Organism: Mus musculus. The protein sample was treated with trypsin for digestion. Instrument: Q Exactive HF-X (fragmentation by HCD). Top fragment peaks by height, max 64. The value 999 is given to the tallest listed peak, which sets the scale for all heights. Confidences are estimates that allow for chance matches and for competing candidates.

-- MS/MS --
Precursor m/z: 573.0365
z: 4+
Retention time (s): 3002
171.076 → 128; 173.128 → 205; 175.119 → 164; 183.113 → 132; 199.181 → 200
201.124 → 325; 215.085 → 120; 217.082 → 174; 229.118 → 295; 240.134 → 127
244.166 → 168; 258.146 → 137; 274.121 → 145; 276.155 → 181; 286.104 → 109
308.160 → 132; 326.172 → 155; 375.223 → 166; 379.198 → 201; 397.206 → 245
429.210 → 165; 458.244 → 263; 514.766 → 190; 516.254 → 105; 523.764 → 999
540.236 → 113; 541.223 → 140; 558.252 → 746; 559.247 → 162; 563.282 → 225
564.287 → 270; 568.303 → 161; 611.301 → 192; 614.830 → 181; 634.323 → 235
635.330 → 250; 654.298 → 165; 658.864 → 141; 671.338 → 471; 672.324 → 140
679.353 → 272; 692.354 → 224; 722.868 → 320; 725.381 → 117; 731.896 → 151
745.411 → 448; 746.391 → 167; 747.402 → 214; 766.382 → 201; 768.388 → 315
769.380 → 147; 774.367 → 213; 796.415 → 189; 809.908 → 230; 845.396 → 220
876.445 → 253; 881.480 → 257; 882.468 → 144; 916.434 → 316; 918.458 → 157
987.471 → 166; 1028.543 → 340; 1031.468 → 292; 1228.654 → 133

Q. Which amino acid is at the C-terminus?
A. Lysine, i.e. K.

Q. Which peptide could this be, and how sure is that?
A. KGQDELSSSESLFINKESYK
Probability correct: 0.99

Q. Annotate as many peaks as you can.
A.
m/z 558.252: b5
m/z 671.338: b6
m/z 1028.543: y8
m/z 722.868: y12++
m/z 768.388: y6
m/z 679.353: y11++
m/z 881.480: y7
m/z 397.206: y3
m/z 809.908: y14++
m/z 845.396: b8
m/z 379.198: y3-H2O
m/z 766.382: y13++
m/z 514.766: y8++
m/z 614.830: y10++
m/z 429.210: b4
m/z 654.298: b6-NH3
m/z 541.223: b5-NH3
m/z 1228.654: y10
m/z 540.236: b5-H2O

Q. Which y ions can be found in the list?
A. y3, y6, y7, y8, y10, y11, y12, y13 and y14.